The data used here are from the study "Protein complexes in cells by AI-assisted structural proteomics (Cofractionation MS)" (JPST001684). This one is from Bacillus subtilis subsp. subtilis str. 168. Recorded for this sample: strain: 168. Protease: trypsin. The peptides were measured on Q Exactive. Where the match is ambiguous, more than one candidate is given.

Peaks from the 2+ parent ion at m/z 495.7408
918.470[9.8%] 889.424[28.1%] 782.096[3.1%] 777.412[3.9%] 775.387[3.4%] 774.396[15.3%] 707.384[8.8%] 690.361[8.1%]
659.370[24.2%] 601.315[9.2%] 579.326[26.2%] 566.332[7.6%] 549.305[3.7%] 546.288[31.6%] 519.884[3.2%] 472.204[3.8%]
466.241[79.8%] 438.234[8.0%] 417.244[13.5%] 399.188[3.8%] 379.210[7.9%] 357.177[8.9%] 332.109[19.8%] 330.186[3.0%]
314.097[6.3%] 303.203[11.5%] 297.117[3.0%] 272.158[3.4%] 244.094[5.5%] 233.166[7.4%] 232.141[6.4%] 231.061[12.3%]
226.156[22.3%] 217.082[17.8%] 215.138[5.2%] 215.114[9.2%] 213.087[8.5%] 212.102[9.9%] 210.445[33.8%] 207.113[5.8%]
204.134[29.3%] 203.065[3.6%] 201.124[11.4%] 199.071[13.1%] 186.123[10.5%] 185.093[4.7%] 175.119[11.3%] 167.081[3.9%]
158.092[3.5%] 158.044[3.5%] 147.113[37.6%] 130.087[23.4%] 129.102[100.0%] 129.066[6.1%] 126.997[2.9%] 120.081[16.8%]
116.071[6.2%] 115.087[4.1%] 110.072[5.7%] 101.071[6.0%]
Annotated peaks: 147.113 y1 +K, 204.134 y2 +G, 303.203 y3 +V, 417.244 y4 +N, 546.288 y5 +E, 659.370 y6 +I, 330.186 y6 2+, 774.396 y7 +D, 889.424 y8 +N[+0.9840], 217.082 b2 +TN[+0.9840], 332.109 b3 +D, 129.102 y1-H2O, 130.087 y1-NH3, 186.123 y2-H2O, 199.071 b2-H2O, 314.097 b3-H2O, 357.177 IEN internal, 472.204 DIEN internal
Matches:
1. TN[+0.9840]DIENVGK	firm, 99%
Monoisotopic mass: 989.4666 Da
Precursor error: +0.5 ppm
Intensity explained: 49%
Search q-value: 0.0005
Protein: Alanine--tRNA ligase (alaS, O34526)
Location: 72-80
Observed mass: 989.467 Da